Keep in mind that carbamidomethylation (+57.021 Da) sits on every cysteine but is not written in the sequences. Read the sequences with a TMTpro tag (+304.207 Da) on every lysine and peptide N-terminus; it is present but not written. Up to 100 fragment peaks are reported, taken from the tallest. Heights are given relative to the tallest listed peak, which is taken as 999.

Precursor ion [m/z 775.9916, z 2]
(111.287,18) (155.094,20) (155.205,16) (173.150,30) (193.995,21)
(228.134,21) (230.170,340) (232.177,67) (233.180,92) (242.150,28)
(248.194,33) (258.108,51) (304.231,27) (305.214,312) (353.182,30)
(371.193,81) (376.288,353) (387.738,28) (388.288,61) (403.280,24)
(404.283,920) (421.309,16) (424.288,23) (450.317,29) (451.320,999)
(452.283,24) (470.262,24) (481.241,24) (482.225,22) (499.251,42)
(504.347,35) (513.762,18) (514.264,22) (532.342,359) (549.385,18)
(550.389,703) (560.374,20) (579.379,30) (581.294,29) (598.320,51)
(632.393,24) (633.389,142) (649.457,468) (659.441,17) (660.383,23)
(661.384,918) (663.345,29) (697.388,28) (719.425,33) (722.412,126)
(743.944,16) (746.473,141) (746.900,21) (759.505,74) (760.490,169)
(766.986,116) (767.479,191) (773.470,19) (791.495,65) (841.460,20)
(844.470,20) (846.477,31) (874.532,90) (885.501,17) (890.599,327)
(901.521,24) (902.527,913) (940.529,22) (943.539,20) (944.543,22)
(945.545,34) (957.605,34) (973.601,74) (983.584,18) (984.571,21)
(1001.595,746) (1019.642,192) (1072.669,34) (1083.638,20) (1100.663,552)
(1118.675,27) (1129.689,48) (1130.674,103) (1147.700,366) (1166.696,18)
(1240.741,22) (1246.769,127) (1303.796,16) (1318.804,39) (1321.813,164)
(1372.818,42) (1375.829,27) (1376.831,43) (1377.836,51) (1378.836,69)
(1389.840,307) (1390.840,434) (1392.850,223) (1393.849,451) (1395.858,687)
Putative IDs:
1. VQEIQVVK | 99%
Theoretical neutral mass: 1549.9689 Da
Explained intensity: 67%
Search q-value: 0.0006
Protein: Large ribosomal subunit protein bL19m (MRPL19, P49406)
Taxon: Homo sapiens
Residues whose order the peaks leave open: I4-Q5
Fragment annotation:
internal QV: 228.13
internal IQ: 242.15
internal QE: 258.11
tag ion: 305.21
internal QEI-18: 353.18
internal QEI: 371.19
a1: 376.29
b1: 404.28
y1: 451.32
internal EIQV: 470.26
internal QEIQ: 499.25
a2: 504.35
b2: 532.34
y2: 550.39
a3: 633.39
y3: 649.46
b3: 661.38
y4-18: 759.51
y4-17: 760.49
p-18^2: 766.99
p-17^2: 767.48
a5: 874.53
b5-17: 885.50
y5: 890.60
b5: 902.53
a6: 973.60
b6-18: 983.58
b6-17: 984.57
b6: 1001.60
y6: 1019.64
a7: 1072.67
b7-17: 1083.64
b7: 1100.66
y7-18: 1129.69
y7-17: 1130.67
y7: 1147.70

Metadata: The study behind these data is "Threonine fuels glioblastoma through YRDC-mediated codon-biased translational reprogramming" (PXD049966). This sample is of Homo sapiens origin. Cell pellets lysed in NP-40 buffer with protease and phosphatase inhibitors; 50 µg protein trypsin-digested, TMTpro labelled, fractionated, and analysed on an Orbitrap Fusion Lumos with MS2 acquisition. Conditions of this sample: strain: GSC456; material: glioblastoma stem cells; health: glioblastoma; fraction: 04. The sample was digested using trypsin. Acquisition: HCD on Orbitrap Fusion Lumos.